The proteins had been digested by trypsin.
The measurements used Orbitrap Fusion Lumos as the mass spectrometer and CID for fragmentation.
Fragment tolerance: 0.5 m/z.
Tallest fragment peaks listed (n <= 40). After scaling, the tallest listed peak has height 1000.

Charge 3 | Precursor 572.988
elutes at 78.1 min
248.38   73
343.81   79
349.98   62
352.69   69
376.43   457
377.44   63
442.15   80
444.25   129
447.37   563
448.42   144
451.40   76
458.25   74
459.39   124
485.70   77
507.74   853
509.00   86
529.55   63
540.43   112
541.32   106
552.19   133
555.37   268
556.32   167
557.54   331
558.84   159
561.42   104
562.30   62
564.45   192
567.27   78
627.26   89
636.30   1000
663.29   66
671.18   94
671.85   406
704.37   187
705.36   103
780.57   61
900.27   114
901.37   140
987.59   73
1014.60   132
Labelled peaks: 349.98 = b6++ | 352.69 = y4++ | 376.43 = y1+ | 377.44 = y1+ isotope | 447.37 = y2+ | 448.42 = y2+ isotope | 459.39 = b3+ | 507.74 = b9++ | 567.27 = precursor-H2O+++ | 627.26 = b5+ | 636.30 = b11++ | 671.18 = b12++ or y11-H2O++ | 704.37 = y4+ | 705.36 = y4+ isotope | 900.27 = b8+
ID: [+229.1629]-GATPAASDIQEAK[+229.1629]
Match confidence: 99%
PTMs: a TMT 6/10/11-plex tag on the N-terminus and a TMT 6/10/11-plex tag on K13
Chemical formula: C68[13C]8H127N17[15N]2O25
Calculated monoisotopic mass: 1715.9460 Da
Matched intensity: 55%
Cleavages seen: 7 of 12
Stretches of unproven order: G1-T3, P4-A5, S7-D8, Q10-E11